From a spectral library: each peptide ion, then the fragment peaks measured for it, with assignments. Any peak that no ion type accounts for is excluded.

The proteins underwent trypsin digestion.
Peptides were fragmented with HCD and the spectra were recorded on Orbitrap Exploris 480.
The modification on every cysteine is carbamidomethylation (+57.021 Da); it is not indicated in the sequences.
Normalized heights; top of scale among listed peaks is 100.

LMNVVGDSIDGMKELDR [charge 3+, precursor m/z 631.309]
(102.055; 5) E immonium
(104.053; 8) M immonium
(173.128; 6) int(SI-CO)
(175.119; 21) y1
(186.124; 33) int(NV-CO)
(201.123; 7) int(SI)
(214.118; 22) int(NV)
(217.137; 57) a2
(218.096; 11) int(MN-CO)
(245.132; 24) b2
(246.091; 21) int(MN)
(313.189; 7) int(NVV)
(345.157; 9) int(MNV)
(359.175; 42) b3
(430.248; 9) a4
(458.242; 9) b4
(482.230; 6) y8(2+)
(532.273; 7) y4
(582.289; 16) y10(2+)
(639.800; 8) y11(2+)
(660.373; 6) y5
(668.314; 63) y12(2+)
(717.847; 100) y13(2+)
(767.381; 17) y14(2+)
(791.413; 22) y6
(815.894; 6) y15-NH3(2+)
(824.403; 35) y15(2+)
(848.428; 25) y7
(889.926; 6) y16(2+)
(963.458; 29) y8
(1076.546; 7) y9
(1163.566; 10) y10
(1335.621; 22) y12
(1434.696; 10) y13
Confidence in the match: fairly confident

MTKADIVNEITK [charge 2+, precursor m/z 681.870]
(104.053; 10) M immonium
(129.102; 100) y1-H2O
(130.087; 7) y1-NH3
(147.113; 17) y1
(186.124; 11) int(VN-CO)
(205.100; 13) a2
(214.119; 8) int(VN)
(230.149; 19) y2-H2O
(233.095; 10) b2
(248.160; 21) y2
(301.187; 5) int(TKA)
(361.190; 5) b3
(361.245; 5) y3
(414.216; 6) b4-H2O
(432.228; 12) b4
(547.254; 7) b5
(557.310; 5) y10-NH3(2+)
(565.824; 39) y10(2+)
(604.329; 12) y5
(616.350; 16) y11(2+)
(660.344; 6) b6
(672.863; 8) parent-H2O(2+)
(673.362; 10) parent-NH3(2+)
(703.400; 16) y6
(759.409; 4) b7
(816.483; 13) y7
(931.509; 33) y8
(1002.544; 58) y9
(1115.580; 4) b10
(1130.642; 15) y10
(1231.692; 6) y11
Confidence in the match: confident